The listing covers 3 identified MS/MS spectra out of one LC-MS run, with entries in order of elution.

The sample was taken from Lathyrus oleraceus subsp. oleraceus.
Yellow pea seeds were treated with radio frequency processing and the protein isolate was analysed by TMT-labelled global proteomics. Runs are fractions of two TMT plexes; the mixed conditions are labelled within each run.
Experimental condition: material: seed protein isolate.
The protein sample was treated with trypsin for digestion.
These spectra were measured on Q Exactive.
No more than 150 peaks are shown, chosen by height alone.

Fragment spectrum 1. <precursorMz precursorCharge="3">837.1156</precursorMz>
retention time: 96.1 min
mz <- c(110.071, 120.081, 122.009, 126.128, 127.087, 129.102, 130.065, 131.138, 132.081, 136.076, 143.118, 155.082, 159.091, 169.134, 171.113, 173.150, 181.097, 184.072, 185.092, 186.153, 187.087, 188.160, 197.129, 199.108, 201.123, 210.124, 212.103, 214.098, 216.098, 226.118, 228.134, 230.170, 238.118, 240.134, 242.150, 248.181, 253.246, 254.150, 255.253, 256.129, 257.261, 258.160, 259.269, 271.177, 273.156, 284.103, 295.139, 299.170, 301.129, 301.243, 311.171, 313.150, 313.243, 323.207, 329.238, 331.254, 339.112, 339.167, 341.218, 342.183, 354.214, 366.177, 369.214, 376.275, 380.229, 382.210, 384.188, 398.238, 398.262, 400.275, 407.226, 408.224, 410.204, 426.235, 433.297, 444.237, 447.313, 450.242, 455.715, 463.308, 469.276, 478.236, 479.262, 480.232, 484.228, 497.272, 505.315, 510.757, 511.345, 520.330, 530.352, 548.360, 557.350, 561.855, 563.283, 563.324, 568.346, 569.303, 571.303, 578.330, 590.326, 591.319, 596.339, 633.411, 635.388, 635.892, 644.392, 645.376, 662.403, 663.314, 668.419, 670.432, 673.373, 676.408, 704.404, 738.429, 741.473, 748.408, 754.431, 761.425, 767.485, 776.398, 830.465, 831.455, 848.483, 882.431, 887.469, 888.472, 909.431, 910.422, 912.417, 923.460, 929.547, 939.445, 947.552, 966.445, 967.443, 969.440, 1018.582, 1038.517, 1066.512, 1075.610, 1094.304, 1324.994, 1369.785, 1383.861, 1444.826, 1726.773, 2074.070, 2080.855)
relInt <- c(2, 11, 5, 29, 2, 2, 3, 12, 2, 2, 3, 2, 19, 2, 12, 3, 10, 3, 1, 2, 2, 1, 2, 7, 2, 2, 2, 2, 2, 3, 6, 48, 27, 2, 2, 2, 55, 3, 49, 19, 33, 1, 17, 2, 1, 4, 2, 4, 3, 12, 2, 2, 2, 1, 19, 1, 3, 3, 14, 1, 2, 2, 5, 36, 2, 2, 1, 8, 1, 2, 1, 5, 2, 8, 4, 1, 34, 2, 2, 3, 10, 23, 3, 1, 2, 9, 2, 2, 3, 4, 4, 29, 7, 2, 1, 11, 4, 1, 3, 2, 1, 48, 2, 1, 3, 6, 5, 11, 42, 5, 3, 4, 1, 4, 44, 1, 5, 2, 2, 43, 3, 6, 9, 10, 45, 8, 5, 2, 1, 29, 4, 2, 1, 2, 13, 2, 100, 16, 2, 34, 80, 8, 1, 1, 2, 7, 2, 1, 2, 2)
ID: [+229.1629]-VC[+45.9877]LLGC[+45.9877]GVPTGLGAVWNTAK[+229.1629] (fairly high)
Peak identities: [(126.128, "reporter"), (131.138, "reporter"), (143.118, "internal LG-CO"), (159.091, "immonium W"), (169.134, "internal VP-CO"), (171.113, "internal LG"), (181.097, "internal PT-H2O"), (197.129, "internal VP"), (199.108, "internal PT"), (216.098, "internal NT"), (228.134, "internal GLG"), (230.170, "whole tag"), (238.118, "internal PTG-H2O"), (242.150, "internal LGA"), (254.150, "internal GVP"), (256.129, "internal PTG"), (299.170, "internal GLGA"), (301.129, "internal WN"), (301.243, "a1"), (329.238, "b1"), (341.218, "internal LGAV"), (369.214, "internal PTGL"), (376.275, "y1"), (426.235, "internal PTGLG"), (447.313, "y2"), (450.242, "a2"), (478.236, "b2"), (497.272, "internal PTGLGA"), (530.352, "y3-H2O"), (548.360, "y3"), (563.324, "a3"), (591.319, "b3"), (644.392, "y4-H2O"), (645.376, "y4-NH3"), (662.403, "y4"), (676.408, "a4"), (704.404, "b4"), (761.425, "b5"), (830.465, "y5-H2O"), (831.455, "y5-NH3"), (848.483, "y5"), (882.431, "a6"), (910.422, "b6"), (929.547, "y6-H2O"), (939.445, "a7"), (947.552, "y6"), (967.443, "b7"), (1018.582, "y7"), (1038.517, "a8"), (1066.512, "b8"), (1075.610, "y8")]

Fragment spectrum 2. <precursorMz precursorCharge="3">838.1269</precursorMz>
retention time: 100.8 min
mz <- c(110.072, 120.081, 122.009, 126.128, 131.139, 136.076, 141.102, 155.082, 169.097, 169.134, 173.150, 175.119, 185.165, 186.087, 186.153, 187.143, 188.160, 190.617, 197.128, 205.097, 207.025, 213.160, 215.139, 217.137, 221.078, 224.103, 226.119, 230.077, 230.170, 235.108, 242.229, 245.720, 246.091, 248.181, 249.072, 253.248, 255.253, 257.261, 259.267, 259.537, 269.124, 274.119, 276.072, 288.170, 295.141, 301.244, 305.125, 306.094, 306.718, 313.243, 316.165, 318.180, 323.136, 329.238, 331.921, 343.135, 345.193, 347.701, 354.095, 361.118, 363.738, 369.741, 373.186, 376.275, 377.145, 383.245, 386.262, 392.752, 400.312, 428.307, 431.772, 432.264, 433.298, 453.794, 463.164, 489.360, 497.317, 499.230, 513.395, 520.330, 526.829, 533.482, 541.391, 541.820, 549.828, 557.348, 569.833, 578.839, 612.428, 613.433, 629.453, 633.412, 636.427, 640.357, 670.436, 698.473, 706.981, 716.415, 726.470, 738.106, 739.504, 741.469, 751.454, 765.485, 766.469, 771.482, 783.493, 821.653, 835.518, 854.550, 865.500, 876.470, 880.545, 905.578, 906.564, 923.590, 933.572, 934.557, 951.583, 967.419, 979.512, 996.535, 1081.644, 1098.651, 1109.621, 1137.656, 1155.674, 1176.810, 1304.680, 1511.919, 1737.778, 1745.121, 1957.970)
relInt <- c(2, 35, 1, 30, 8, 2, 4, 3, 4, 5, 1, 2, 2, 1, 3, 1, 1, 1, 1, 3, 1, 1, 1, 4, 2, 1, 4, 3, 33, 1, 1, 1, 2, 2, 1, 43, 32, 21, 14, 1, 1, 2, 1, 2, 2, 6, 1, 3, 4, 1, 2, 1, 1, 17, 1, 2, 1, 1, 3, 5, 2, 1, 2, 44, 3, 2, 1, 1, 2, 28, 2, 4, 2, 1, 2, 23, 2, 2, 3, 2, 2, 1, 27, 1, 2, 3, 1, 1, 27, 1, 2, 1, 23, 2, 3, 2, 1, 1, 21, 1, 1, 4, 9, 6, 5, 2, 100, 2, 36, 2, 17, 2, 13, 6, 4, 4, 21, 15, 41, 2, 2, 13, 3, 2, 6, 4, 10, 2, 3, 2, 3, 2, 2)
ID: [+229.1629]-VVIANGPAFGC[+45.9877]VLMNDFLK[+229.1629] (fairly high)
Peak identities: [(120.081, "immonium F"), (126.128, "reporter"), (131.139, "reporter"), (141.102, "internal PA-CO"), (155.082, "internal GP"), (169.097, "internal PA"), (185.165, "internal VI-CO"), (186.087, "internal AN"), (205.097, "internal FG"), (207.025, "internal GC[+45.9877]"), (213.160, "internal VI"), (221.078, "internal C[+45.9877]V-CO"), (226.119, "internal GPA"), (230.077, "internal ND"), (230.170, "whole tag"), (246.091, "internal MN"), (249.072, "internal C[+45.9877]V"), (269.124, "internal NGP"), (301.244, "a1"), (306.094, "internal GC[+45.9877]V"), (316.165, "internal PAF"), (329.238, "b1"), (354.095, "internal FGC[+45.9877]"), (361.118, "internal MND"), (373.186, "internal GPAF"), (376.275, "y1"), (377.145, "internal NDF"), (400.312, "a2"), (428.307, "b2"), (489.360, "y2"), (513.395, "a3"), (541.391, "b3"), (612.428, "b4"), (613.433, "b4 M+1"), (636.427, "y3"), (698.473, "a5"), (726.470, "b5"), (751.454, "y4"), (765.485, "b6-H2O"), (766.469, "b6-NH3"), (783.493, "b6"), (865.500, "y5"), (880.545, "b7"), (923.590, "a8"), (933.572, "b8-H2O"), (934.557, "b8-NH3"), (951.583, "b8"), (979.512, "y6-NH3"), (996.535, "y6"), (1098.651, "b9"), (1109.621, "y7"), (1137.656, "b10-H2O"), (1155.674, "b10"), (1304.680, "b11")]

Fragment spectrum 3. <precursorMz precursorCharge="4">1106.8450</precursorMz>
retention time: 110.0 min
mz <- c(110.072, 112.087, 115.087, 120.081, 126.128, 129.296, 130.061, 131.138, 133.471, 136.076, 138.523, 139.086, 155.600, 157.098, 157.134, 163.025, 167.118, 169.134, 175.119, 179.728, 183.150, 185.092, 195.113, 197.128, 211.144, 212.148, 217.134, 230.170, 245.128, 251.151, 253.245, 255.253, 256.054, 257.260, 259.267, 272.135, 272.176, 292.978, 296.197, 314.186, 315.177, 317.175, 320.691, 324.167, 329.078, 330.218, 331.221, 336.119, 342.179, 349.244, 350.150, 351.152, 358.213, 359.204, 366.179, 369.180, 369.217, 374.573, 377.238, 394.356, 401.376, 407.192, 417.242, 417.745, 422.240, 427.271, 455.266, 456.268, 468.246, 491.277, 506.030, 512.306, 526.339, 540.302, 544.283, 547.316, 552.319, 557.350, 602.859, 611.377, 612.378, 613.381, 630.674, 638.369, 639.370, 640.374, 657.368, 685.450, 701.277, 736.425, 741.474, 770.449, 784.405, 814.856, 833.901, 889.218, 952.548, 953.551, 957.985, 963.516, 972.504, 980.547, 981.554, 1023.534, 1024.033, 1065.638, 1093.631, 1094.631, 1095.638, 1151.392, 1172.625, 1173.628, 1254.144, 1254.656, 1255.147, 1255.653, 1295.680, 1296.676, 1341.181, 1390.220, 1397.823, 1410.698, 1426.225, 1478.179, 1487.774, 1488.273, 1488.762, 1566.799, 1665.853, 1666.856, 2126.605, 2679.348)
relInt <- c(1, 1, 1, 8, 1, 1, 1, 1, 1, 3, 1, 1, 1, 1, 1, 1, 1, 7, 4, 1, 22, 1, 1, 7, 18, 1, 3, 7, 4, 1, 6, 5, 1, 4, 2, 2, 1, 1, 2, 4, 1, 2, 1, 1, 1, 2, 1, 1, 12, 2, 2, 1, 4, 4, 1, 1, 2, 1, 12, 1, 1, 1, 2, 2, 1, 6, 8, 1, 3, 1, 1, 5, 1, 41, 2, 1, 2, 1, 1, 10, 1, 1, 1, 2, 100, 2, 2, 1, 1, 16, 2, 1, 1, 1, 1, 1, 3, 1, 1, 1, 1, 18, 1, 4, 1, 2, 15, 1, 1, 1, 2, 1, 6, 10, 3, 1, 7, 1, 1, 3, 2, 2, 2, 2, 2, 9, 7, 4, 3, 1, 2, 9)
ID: [TMT6plex]-FYVPPFLPIFPVVGDYWILHLDRDYQYALIGQPSR (high)
Theoretical neutral mass: 4423.3401 Da
Peak identities: [(110.072, "immonium H"), (112.087, "immonium R-NH3"), (120.081, "immonium F"), (126.128, "reporter"), (131.138, "reporter"), (136.076, "immonium Y"), (157.098, "internal VG"), (167.118, "internal PP-CO"), (169.134, "internal VP-CO"), (175.119, "y1"), (183.150, "internal LP-CO"), (185.092, "internal PS"), (195.113, "internal PP"), (197.128, "internal VP"), (211.144, "internal LP"), (212.148, "internal LP M+1"), (230.170, "whole tag"), (245.128, "y2-NH3"), (251.151, "internal LH"), (272.135, "internal DR"), (296.197, "internal PVV"), (336.119, "internal GDY"), (342.179, "y3-NH3"), (349.244, "a1"), (350.150, "internal YW"), (351.152, "internal YW M+1"), (358.213, "internal PFL"), (359.204, "y3"), (366.179, "internal HLD"), (377.238, "b1"), (455.266, "internal PPFL"), (456.268, "internal PPFL M+1"), (468.246, "internal PVVGD"), (512.306, "a2"), (540.302, "b2"), (544.283, "y5"), (552.319, "internal PPFLP"), (611.377, "a3"), (612.378, "a3 M+1"), (613.381, "a3 M+2"), (639.370, "b3"), (640.374, "b3 M+1"), (657.368, "y6"), (736.425, "b4"), (770.449, "y7"), (952.548, "a6"), (953.551, "a6 M+1"), (957.985, "y16-NH3++"), (980.547, "b6"), (981.554, "b6 M+1"), (1065.638, "a7"), (1093.631, "b7"), (1094.631, "b7 M+1"), (1172.625, "y19++"), (1254.144, "y20++"), (1254.656, "y20++ M+1"), (1255.147, "y20++ M+2"), (1255.653, "y20++ M+3"), (1295.680, "y11"), (1296.676, "y11 M+1"), (1410.698, "y12"), (1487.774, "y25++"), (1566.799, "y13"), (2679.348, "y22")]